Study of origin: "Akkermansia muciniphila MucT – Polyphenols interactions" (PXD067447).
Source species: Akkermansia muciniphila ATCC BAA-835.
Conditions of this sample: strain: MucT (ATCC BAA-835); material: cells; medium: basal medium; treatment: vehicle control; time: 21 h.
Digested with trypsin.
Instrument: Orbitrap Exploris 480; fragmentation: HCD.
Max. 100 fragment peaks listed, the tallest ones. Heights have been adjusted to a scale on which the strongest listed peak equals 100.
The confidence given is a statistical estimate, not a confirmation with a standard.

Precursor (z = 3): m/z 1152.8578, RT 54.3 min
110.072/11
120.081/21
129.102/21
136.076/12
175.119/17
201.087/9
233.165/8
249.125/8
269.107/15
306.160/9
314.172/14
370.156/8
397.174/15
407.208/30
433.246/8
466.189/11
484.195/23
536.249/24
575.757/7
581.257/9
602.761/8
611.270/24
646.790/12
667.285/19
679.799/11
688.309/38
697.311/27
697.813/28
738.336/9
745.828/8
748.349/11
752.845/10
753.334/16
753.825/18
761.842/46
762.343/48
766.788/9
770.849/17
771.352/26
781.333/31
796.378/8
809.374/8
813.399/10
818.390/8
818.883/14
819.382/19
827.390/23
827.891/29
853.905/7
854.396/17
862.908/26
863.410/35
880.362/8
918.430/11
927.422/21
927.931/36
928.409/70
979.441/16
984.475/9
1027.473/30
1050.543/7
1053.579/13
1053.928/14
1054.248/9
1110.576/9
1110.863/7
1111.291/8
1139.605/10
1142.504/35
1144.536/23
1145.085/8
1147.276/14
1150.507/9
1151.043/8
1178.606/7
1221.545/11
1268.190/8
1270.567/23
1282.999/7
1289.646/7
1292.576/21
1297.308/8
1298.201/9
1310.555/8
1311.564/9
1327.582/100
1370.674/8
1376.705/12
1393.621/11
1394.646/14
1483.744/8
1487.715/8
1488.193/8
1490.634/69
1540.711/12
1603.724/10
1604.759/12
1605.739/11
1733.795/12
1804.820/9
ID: MHTNPPSDVGNAATFIAEIYGQDVFNMETMR
Match confidence: 99%
Modifications: none
Elemental formula: C149H226N40O49S3
Theoretical neutral mass: 3455.5584 Da
Mass error: -2.0 ppm
Bond coverage: 26 of 30
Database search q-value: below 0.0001
Species: Akkermansia muciniphila
Neutral mass: 3455.552 Da
Order not shown by the fragments: M1-H2, P6-D8, G10-N11
Assignments: 110.072 is imm. H; 120.081 is imm. F; 136.076 is imm. Y; 175.119 is y1; 201.087 is int. AE; 249.125 is int. TF; 269.107 is b2; 306.160 is y2; 314.172 is int. IAE; 370.156 is b3; 397.174 is int. PPSD; 407.208 is y3; 433.246 is int. ATFI; 466.189 is b4-18; 484.195 is b4; 536.249 is y4; 575.757 is b11(2+); 581.257 is b5; 602.761 is b12-17(2+); 611.270 is b12(2+); 646.790 is b13(2+); 667.285 is y5; 688.309 is b14-18(2+); 697.311 is b14(2+); 697.813 is b14(2+) iso1; 745.828 is y12(2+); 761.842 is b15-18(2+); 762.343 is b15-17(2+); 770.849 is b15(2+); 771.352 is b15(2+) iso1; 781.333 is y6; 818.390 is b16-18(2+); 818.883 is b16-17(2+); 819.382 is b16-17(2+) iso1; 827.390 is b16(2+); 827.891 is b16(2+) iso1; 853.905 is b17-18(2+); 854.396 is b17-17(2+); 862.908 is b17(2+); 863.410 is b17(2+) iso1; 880.362 is b8; 918.430 is b18-18(2+); 927.422 is b18(2+); 927.931 is b18(2+) iso1; 928.409 is y7; 979.441 is b9; 1027.473 is y8; 1142.504 is y9; 1150.507 is b11; 1221.545 is b12; 1270.567 is y10; 1292.576 is b13; 1310.555 is y11-17; 1311.564 is y11-17 iso1; 1327.582 is y11; 1393.621 is b14; 1490.634 is y12; 1540.711 is b15; 1603.724 is y13